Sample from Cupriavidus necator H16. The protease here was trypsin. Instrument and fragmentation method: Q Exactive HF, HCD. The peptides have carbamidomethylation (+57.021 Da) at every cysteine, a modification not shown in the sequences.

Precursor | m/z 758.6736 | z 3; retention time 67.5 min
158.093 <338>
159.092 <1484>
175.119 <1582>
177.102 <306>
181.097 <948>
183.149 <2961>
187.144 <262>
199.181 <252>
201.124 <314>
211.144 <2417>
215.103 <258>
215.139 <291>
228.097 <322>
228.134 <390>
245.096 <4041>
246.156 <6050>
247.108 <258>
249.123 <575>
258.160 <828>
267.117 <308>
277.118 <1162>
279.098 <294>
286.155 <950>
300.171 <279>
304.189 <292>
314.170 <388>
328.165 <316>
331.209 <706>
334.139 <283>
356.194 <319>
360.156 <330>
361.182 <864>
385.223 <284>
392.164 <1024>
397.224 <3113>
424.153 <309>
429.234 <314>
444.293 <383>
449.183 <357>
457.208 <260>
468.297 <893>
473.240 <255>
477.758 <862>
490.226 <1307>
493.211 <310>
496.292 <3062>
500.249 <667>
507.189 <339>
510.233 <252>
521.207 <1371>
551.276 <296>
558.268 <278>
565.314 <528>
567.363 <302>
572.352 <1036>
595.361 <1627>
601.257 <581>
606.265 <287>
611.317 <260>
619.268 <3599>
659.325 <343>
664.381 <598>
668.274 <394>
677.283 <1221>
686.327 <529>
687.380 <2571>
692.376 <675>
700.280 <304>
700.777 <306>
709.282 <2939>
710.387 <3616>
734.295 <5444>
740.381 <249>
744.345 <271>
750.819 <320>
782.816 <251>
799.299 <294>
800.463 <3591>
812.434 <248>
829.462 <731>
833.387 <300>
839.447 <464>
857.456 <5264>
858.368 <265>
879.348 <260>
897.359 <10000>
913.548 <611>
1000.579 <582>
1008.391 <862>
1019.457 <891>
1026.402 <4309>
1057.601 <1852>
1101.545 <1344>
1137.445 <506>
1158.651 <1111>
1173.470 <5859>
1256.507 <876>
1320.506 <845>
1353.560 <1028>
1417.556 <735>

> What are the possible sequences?
PLWVVDFPM[Oxidation]FEYDEEDAR
Confidence: near certain, 99%

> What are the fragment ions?
158.093 [y1-NH3], 159.092 [immonium W], 175.119 [y1], 181.097 [y3++], 183.149 [a2], 211.144 [b2], 215.103 [internal VD], 245.096 [internal PM[Oxidation]], 246.156 [y2], 249.123 [internal FE-CO], 258.160 [internal WV-CO], 277.118 [internal FE], 279.098 [internal YD], 286.155 [internal WV], 300.171 [internal LW], 314.170 [internal VVD], 360.156 [internal DFP], 361.182 [y3], 385.223 [internal WVV], 392.164 [internal FPM[Oxidation]], 397.224 [b3], 424.153 [internal M[Oxidation]FE], 449.183 [y7++], 468.297 [a4], 490.226 [y4], 496.292 [b4], 500.249 [internal WVVD], 507.189 [internal DFPM[Oxidation]], 521.207 [internal PM[Oxidation]FE], 567.363 [a5], 595.361 [b5], 601.257 [y5-H2O], 619.268 [y5], 677.283 [y11-CH4SO++], 692.376 [b6-H2O], 700.280 [y11-H2O++], 700.777 [y11-H2O++ iso1], 709.282 [y11++], 710.387 [b6], 734.295 [y6], 750.819 [y12-CH4SO++], 782.816 [y12++], 799.299 [internal PM[Oxidation]FEYD], 829.462 [a7], 839.447 [b7-H2O], 857.456 [b7], 879.348 [y7-H2O], 897.359 [y7], 1008.391 [y8-H2O], 1026.402 [y8], 1101.545 [b9], 1173.470 [y9], 1256.507 [y10-CH4SO], 1320.506 [y10], 1353.560 [y11-CH4SO], 1417.556 [y11]

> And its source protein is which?
Aspartate--tRNA(Asp/Asn) ligase (aspS, Q0KEG8), residues 436 to 453.

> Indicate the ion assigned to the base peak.
For m/z 897.359, the assignment is y7: the last 7 residues (YDEEDAR), charge 1+.

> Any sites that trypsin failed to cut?
There are none.

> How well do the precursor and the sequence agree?
The theoretical m/z is 758.6735, which gives an error of +0.1 ppm.